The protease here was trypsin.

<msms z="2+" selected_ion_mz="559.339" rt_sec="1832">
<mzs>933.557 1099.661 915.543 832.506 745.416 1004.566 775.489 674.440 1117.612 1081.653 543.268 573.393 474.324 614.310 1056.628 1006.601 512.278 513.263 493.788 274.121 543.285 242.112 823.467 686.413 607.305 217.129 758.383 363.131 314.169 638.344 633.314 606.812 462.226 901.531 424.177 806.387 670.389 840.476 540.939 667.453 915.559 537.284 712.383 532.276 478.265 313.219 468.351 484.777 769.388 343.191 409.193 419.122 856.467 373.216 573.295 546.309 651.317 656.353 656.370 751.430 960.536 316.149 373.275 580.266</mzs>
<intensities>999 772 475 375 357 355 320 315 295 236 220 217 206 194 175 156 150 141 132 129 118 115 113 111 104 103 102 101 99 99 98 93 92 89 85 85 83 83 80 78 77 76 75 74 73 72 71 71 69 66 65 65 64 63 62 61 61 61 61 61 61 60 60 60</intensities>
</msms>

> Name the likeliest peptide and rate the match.
IATGTTVTIIK (high)

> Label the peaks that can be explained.
b4+ 343.19, y3+ 373.28, y4+ 474.32, y10-H2O++ 493.79, y5+ 573.39, y6+ 674.44, b8+ 745.42, y7+ 775.49, y8+ 832.51, b9-H2O+ 840.48, y9-H2O+ 915.54, y9+ 933.56